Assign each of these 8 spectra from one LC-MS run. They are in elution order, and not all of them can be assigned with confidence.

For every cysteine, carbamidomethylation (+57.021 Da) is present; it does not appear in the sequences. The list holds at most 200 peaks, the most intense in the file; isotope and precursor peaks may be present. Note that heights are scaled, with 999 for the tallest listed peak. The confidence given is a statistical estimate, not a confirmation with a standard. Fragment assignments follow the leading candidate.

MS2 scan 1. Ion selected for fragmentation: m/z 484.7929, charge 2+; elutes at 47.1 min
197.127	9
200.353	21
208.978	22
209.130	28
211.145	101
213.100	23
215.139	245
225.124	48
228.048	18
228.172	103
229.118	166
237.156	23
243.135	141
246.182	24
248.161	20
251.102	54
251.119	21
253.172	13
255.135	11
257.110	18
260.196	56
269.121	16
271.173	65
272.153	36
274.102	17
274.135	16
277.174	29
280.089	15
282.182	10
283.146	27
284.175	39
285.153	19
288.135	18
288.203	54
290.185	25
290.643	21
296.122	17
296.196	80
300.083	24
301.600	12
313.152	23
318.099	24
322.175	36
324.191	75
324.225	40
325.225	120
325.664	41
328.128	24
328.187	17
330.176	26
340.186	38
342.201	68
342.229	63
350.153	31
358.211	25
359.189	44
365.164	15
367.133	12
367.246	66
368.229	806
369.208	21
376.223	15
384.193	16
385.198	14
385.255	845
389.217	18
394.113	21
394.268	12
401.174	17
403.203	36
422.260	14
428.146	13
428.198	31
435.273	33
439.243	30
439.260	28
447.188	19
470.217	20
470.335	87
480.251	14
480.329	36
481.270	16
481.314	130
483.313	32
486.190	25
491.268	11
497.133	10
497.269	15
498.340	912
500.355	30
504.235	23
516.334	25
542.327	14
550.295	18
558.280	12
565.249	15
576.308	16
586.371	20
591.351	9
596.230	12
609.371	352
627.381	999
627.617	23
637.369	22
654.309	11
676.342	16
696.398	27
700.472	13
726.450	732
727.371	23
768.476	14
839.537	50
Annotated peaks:
m/z 211.15: internal LP
m/z 215.14: a2
m/z 225.12: b2-H2O
m/z 229.12: internal VE
m/z 243.14: b2
m/z 271.17: y2-NH3
m/z 288.20: y2
m/z 322.18: internal ELP-H2O
m/z 324.19: b3-H2O
m/z 340.19: internal ELP
m/z 342.20: b3
m/z 367.25: y3-H2O
m/z 368.23: y3-NH3
m/z 385.26: y3
m/z 480.33: y4-H2O
m/z 481.31: y4-NH3
m/z 498.34: y4
m/z 609.37: y5-H2O
m/z 627.38: y5
m/z 726.45: y6
m/z 839.54: y7
Candidate: ELVELPLR
How sure: probable, 95%

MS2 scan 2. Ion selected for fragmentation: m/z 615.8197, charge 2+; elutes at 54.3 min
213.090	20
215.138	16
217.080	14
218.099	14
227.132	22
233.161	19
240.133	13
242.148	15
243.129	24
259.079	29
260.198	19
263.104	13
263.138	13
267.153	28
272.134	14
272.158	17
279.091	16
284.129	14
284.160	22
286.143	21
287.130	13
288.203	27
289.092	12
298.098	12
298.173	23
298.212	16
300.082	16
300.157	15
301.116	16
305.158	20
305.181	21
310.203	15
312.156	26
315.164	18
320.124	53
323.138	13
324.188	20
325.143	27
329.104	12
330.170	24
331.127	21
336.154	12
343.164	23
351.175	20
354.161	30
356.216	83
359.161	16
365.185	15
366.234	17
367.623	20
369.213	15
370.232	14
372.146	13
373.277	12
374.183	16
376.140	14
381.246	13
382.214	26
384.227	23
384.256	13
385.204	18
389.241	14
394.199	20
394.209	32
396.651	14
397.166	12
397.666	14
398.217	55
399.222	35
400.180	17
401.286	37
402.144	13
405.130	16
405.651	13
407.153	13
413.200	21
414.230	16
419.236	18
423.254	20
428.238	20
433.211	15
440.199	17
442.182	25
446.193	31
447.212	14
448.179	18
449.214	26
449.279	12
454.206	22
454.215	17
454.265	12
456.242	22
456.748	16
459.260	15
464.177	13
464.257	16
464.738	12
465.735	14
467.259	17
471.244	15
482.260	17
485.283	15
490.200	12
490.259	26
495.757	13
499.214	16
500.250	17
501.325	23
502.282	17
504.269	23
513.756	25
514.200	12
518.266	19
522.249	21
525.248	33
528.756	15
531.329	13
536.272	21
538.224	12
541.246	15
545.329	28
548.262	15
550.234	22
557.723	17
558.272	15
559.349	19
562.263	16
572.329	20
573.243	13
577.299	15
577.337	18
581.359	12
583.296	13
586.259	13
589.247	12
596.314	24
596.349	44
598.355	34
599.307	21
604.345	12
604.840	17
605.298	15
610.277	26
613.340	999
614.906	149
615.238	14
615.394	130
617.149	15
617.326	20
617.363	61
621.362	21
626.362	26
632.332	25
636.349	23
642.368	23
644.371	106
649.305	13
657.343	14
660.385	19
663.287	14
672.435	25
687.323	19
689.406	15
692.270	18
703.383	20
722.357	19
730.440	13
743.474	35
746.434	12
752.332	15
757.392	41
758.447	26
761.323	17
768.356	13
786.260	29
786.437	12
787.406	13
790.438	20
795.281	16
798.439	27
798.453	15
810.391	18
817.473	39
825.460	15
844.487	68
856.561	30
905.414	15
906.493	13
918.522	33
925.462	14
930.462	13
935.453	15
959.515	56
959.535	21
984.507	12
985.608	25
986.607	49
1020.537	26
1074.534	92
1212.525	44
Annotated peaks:
m/z 288.20: y2
m/z 384.26: y3-NH3
m/z 401.29: y3
m/z 414.23: y7-NH3 2+
m/z 626.36: y5-H2O
m/z 644.37: y5
m/z 844.49: y7
m/z 959.52: y8
m/z 1074.53: y9
Candidate: GVDDSLQDILR
How sure: probable, 90%

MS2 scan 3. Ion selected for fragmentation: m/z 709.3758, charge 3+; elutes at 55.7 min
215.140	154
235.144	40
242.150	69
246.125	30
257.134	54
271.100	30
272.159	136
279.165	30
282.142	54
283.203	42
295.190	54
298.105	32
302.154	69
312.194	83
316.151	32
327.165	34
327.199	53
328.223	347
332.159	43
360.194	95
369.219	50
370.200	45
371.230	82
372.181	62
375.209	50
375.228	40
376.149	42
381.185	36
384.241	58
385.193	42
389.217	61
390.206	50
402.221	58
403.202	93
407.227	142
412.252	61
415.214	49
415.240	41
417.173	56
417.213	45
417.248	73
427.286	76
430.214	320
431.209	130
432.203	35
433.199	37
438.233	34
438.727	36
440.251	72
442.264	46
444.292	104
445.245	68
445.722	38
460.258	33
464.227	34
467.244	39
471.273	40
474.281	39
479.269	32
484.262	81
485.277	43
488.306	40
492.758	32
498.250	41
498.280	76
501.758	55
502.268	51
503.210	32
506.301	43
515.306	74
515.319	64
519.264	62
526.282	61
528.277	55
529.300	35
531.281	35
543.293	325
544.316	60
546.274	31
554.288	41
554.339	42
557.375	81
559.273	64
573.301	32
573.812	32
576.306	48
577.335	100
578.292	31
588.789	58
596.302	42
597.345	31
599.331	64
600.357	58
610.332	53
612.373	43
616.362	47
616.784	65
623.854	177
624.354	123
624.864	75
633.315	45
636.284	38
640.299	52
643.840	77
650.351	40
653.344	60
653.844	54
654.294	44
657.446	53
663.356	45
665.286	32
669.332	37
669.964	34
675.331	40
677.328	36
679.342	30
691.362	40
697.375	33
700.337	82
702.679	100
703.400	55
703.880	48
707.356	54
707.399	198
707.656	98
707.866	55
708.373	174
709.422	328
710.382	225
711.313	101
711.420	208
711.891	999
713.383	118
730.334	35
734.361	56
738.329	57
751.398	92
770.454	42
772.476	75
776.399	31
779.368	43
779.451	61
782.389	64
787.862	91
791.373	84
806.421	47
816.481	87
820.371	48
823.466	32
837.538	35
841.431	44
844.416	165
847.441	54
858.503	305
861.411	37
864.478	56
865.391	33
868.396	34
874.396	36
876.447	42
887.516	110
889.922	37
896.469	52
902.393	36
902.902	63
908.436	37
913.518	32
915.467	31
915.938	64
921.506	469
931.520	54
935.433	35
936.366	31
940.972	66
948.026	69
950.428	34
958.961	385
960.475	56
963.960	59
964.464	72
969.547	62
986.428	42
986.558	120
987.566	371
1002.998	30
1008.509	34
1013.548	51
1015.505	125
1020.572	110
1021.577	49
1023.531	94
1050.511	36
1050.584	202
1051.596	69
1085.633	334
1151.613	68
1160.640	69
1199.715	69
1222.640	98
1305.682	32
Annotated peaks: no ion series assigned
Candidate: unidentified

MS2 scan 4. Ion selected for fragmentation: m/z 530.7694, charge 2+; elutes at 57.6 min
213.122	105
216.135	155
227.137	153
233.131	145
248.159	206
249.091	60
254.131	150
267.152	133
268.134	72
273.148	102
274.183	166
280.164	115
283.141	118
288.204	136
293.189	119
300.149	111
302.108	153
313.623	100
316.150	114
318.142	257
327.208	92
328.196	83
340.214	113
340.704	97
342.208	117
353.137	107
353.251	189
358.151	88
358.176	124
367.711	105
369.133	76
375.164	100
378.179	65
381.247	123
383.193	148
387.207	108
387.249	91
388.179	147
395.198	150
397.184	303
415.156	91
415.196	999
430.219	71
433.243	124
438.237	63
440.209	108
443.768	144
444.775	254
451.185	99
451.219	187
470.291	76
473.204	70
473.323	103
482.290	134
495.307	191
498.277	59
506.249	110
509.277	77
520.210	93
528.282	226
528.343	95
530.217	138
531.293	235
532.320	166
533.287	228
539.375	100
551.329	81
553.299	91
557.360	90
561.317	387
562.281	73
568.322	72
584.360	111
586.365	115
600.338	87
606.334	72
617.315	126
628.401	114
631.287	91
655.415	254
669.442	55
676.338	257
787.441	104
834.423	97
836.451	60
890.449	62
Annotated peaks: no ion series assigned
Candidate: no reliable match

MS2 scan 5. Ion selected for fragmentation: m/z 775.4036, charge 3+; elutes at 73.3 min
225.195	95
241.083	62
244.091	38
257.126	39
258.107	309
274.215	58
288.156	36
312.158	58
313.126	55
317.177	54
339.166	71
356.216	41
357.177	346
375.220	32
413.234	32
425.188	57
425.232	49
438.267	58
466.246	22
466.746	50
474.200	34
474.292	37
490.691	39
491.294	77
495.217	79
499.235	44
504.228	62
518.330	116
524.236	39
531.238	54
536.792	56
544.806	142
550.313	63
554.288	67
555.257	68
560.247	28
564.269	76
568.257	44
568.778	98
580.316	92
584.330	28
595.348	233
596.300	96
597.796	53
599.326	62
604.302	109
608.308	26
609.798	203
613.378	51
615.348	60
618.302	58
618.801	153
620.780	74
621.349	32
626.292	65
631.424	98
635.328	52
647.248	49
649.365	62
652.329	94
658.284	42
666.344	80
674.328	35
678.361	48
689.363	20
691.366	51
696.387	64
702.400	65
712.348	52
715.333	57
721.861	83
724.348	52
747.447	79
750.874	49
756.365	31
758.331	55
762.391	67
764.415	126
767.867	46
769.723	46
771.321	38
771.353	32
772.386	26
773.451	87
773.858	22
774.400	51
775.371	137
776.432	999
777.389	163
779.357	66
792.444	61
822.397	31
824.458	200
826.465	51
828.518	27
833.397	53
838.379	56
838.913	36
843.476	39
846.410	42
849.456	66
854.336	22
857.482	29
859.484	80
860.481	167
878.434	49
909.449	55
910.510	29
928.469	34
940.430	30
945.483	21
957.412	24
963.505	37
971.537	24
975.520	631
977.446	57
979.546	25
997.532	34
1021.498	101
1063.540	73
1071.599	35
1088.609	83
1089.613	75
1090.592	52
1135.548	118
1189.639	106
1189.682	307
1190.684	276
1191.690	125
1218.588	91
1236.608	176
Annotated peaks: no ion series assigned
Candidate: unknown

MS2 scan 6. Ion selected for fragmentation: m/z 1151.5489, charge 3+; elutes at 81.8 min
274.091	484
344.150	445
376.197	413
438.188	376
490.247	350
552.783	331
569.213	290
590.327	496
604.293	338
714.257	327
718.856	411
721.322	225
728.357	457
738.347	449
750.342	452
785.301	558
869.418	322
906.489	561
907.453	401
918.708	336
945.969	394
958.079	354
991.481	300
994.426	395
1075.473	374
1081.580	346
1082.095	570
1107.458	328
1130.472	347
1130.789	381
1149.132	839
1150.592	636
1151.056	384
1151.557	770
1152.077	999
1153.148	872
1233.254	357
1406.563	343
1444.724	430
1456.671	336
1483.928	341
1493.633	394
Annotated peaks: no ion series assigned
Candidate: none found

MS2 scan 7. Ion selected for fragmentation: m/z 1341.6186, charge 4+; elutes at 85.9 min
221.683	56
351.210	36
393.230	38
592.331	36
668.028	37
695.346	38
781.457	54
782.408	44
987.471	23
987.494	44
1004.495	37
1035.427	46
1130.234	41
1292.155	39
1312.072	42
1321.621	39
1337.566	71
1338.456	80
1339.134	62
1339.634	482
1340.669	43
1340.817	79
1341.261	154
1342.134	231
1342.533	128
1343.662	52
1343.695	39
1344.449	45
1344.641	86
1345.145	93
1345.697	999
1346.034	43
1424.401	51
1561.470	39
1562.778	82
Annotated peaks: no ion series assigned
Candidate: not identified

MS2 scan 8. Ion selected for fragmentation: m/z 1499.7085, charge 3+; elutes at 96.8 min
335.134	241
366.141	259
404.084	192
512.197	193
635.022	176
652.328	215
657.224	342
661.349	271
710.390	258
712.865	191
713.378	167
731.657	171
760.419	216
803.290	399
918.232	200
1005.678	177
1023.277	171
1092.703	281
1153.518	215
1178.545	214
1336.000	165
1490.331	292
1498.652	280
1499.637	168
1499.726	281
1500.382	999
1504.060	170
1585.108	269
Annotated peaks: no ion series assigned
Candidate: unassigned

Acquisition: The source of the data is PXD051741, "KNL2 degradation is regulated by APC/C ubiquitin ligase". Sample species: Arabidopsis thaliana. Sample conditions: extract: IgG bead affinity purification, in-gel tryptic digest. Cleaved with trypsin. The instrument was maXis.